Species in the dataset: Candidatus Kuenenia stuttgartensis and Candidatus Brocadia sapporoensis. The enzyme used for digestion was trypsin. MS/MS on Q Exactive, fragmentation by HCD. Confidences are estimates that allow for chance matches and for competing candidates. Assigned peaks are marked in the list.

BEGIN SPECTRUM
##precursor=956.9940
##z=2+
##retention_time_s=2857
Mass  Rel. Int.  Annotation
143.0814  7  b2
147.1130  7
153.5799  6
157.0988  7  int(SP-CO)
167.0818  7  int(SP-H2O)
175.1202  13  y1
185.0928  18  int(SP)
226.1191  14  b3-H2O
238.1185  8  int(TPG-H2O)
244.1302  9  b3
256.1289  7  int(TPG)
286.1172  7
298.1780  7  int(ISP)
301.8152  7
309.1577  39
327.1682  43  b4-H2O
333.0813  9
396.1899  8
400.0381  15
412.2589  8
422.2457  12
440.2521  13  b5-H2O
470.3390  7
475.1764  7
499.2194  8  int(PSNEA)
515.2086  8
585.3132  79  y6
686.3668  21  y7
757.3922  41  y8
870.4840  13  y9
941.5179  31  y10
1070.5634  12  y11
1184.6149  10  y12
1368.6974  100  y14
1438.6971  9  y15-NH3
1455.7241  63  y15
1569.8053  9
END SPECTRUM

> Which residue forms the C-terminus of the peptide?
Arginine, R.

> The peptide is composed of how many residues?
Length: 20 residues.

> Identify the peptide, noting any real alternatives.
AATTISPSNEAIATPGAANR 0.99

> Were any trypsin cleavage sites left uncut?
Count: 0.

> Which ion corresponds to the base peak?
Peak m/z 1368.6974 -> y14: the last 14 residues (PSNEAIATPGAANR), charge 1+.

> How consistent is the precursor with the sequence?
The calculated m/z is 956.9898, so the error is +4.4 ppm.